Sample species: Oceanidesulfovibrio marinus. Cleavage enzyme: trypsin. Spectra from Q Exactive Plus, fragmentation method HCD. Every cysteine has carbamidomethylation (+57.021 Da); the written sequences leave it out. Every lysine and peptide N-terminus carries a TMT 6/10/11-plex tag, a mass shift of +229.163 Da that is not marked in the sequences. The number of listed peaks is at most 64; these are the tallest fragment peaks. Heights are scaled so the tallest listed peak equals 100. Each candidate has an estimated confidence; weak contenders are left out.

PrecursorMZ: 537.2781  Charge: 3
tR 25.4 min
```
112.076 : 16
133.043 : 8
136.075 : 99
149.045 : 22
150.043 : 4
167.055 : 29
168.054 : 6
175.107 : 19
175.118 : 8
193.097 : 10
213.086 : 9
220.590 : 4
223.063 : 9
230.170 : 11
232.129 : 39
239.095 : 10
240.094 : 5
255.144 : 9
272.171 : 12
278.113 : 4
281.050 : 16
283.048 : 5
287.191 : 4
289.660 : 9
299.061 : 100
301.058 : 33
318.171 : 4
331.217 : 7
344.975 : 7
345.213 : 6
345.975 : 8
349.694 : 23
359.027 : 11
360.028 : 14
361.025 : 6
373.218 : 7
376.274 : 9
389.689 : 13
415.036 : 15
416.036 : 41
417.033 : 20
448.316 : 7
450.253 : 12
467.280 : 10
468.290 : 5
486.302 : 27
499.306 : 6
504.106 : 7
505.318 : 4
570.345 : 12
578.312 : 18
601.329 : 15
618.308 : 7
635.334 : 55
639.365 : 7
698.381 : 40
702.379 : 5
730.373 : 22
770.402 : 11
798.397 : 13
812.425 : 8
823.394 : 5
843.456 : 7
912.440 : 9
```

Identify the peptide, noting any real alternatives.
GYQGYNPDLTPR
Est. probability: 99%

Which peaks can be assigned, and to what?
imm Y: 136.075
y(1): 175.118
intact tag: 230.170
y(2)-NH3: 255.144
y(2): 272.171
b(1): 287.191
y(6)++: 349.694
y(3): 373.218
b(2): 450.253
y(4)-H2O: 468.290
y(4): 486.302
b(3): 578.312
y(5): 601.329
b(4)-NH3: 618.308
b(4): 635.334
y(6): 698.381
a(5): 770.402
b(5): 798.397
y(7): 812.425
b(6): 912.440

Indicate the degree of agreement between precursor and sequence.
m/z (calc) = 537.2772; error = +1.6 ppm.

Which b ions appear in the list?
b1, b2, b3, b4, b5 and b6.